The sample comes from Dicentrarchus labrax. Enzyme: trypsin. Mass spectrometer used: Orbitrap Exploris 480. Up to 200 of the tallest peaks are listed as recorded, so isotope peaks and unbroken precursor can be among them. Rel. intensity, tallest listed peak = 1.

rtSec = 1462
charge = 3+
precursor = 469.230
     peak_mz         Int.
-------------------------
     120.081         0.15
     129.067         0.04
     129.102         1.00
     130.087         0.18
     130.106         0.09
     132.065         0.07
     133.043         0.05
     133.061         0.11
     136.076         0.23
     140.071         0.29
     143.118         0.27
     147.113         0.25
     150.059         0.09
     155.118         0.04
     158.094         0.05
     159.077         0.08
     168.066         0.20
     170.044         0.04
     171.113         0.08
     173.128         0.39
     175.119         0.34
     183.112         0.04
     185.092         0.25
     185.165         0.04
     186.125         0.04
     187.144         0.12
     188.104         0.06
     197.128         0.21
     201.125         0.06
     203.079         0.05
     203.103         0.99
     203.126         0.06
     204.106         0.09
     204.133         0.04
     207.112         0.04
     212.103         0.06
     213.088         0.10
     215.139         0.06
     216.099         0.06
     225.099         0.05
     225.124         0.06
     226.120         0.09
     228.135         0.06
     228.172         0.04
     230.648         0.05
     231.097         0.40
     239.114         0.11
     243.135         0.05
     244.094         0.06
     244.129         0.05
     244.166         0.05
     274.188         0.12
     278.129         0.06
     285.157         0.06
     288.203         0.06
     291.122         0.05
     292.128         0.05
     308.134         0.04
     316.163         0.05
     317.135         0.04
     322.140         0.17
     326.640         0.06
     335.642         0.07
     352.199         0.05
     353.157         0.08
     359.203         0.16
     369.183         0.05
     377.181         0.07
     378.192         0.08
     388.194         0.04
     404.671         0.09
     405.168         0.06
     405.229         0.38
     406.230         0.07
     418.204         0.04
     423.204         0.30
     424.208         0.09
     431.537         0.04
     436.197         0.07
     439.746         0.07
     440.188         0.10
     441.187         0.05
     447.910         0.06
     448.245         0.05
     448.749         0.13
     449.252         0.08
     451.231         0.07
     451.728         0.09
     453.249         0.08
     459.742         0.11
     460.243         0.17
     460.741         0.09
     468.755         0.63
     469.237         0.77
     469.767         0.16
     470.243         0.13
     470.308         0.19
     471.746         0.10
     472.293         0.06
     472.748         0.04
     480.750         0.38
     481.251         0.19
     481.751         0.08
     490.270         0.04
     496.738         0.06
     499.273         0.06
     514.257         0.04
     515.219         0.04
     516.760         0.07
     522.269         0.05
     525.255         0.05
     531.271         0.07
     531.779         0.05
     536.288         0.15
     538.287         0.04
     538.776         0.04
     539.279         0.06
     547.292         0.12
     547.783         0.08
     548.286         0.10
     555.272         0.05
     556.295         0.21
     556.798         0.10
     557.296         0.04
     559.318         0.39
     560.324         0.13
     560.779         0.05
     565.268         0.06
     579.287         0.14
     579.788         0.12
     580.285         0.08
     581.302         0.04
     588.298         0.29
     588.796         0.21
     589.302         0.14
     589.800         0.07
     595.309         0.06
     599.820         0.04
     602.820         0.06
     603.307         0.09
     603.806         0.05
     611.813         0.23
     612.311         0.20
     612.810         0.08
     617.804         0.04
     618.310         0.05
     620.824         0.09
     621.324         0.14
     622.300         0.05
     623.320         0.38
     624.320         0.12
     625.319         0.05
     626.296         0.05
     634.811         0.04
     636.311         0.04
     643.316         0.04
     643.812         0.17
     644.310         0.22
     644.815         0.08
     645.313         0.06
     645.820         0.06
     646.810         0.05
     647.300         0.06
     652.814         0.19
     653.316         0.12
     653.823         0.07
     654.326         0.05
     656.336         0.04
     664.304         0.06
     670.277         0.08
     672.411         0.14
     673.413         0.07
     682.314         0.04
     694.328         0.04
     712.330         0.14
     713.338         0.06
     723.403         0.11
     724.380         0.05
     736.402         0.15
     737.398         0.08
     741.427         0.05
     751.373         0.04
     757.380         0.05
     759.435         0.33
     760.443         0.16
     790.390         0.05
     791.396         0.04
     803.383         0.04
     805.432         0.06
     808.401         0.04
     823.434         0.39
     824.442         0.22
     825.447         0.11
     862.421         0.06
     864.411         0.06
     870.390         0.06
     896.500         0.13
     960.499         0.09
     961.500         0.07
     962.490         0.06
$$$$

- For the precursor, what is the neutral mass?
  It is 1404.668 Da, since (m/z − 1.00728) × 3 gives that value.

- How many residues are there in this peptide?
  12 residues.

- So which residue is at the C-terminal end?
  Arginine, i.e. R.

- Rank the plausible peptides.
  TENTHSLSLTM(ox)R 99%

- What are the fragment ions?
  158.094 y1-NH3, 175.119 y1, 203.103 a2, 204.106 a2 isotope, 212.103 y3²⁺, 213.088 b2-H2O, 231.097 b2, 326.640 b6-H2O²⁺, 335.642 b6²⁺, 353.157 int NTH, 359.203 y3-CH4SO, 423.204 y3, 424.208 y3 isotope, 440.188 int NTHS, 441.187 int NTHS isotope, 448.749 y8-CH4SO²⁺, 449.252 y8-CH4SO²⁺ isotope, 471.746 y8-H2O²⁺, 480.750 y8²⁺, 481.251 y8²⁺ isotope, 481.751 y8²⁺ 2nd isotope, 499.273 y9-CH4SO²⁺, 522.269 y9-H2O²⁺, 531.271 y9²⁺, 536.288 y4, 556.295 y10-CH4SO²⁺, 556.798 y10-CH4SO²⁺ isotope, 557.296 y10-CH4SO²⁺ 2nd isotope, 559.318 y5-CH4SO, 560.324 y5-CH4SO isotope, 579.287 y10-H2O²⁺, 579.788 y10-H2O²⁺ isotope, 580.285 y10-H2O²⁺ 2nd isotope, 588.298 y10²⁺, 588.796 y10²⁺ isotope, 589.302 y10²⁺ 2nd isotope, 589.800 y10²⁺ 3rd isotope, 623.320 y5, 624.320 y5 isotope, 625.319 y5 2nd isotope, 643.812 y11-H2O²⁺, 644.310 y11-NH3²⁺, 644.815 y11-NH3²⁺ isotope, 645.313 y11-NH3²⁺ 2nd isotope, 645.820 y11-NH3²⁺ 3rd isotope, 652.814 y11²⁺, 653.316 y11²⁺ isotope, 653.823 y11²⁺ 2nd isotope, 654.326 y11²⁺ 3rd isotope, 670.277 b6, 736.402 y6, 737.398 y6 isotope, 759.435 y7-CH4SO, 760.443 y7-CH4SO isotope, 805.432 y7-H2O, 823.434 y7, 824.442 y7 isotope, 825.447 y7 2nd isotope, 870.390 b8, 896.500 y8-CH4SO, 960.499 y8, 961.500 y8 isotope

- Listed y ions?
  y1, y3, y4, y5, y6, y7, y8, y9, y10 and y11.

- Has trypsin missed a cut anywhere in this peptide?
  Zero.

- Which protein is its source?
  Vitellogenin domain-containing protein (pum2, A0A8C4GTF6), residues 1678 to 1689.

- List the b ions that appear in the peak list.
  b2, b6 and b8.